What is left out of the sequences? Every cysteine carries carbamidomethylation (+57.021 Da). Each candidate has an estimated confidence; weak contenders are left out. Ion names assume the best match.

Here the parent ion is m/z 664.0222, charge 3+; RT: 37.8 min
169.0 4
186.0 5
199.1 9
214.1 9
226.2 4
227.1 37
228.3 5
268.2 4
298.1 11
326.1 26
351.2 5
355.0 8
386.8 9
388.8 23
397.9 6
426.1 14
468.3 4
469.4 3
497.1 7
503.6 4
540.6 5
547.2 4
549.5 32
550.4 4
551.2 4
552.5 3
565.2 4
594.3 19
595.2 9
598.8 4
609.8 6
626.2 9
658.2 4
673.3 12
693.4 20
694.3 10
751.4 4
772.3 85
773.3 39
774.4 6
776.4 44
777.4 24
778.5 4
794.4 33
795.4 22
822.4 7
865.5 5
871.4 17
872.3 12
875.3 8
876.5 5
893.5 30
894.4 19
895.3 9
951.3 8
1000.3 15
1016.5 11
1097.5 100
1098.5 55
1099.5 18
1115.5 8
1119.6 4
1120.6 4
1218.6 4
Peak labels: 547.2 -> y5; 772.3 -> y7 +PQ; 386.8 -> y7++; 871.4 -> y8 +V; 1000.3 -> y9 +E; 1097.5 -> y10 +P; 549.5 -> y10++; 598.8 -> y11++ +V; 226.2 -> b2 +KP; 355.0 -> b3 +E; 426.1 -> b4 +A; 214.1 -> b4++; 594.3 -> b6 +PA; 298.1 -> b6++; 693.4 -> b7 +V; 794.4 -> b8 +T; 893.5 -> b9 +V; 1119.6 -> b11 +PE; 1218.6 -> b12 +V; 609.8 -> b12++; 822.4 -> b16++; 776.4 -> b8-H2O; 595.2 -> b6 iso1; 694.3 -> b7 iso1; 773.3 -> y7 iso1; 872.3 -> y8 iso1; 894.4 -> b9 iso1; 1098.5 -> y10 iso1
Sequence: KPEAPAVTVPEVPQEAAEK - high
Formula: C88H144N22O30; Mass error: +1.5 ppm; Share of listed intensity explained: 66%; Backbone bonds with an ion: 12 of 18; Protein: Isoform 12 of Titin (TTN, Q8WZ42-12); Organism: Homo sapiens; Precursor neutral mass: 1989.045 Da

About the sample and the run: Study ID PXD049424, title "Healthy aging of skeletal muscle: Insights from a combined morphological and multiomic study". The sample under study is from Homo sapiens. Recorded for this sample: material: skeletal muscle biopsy; clinical group: healthy (no neuromuscular disorder); extract: whole tissue protein lysate, tryptic digest. The peptides come from proteins digested with trypsin. Precursors were fragmented using HCD; instrument: Orbitrap Fusion Lumos. MS2 resolution: low (0.5 m/z tolerance).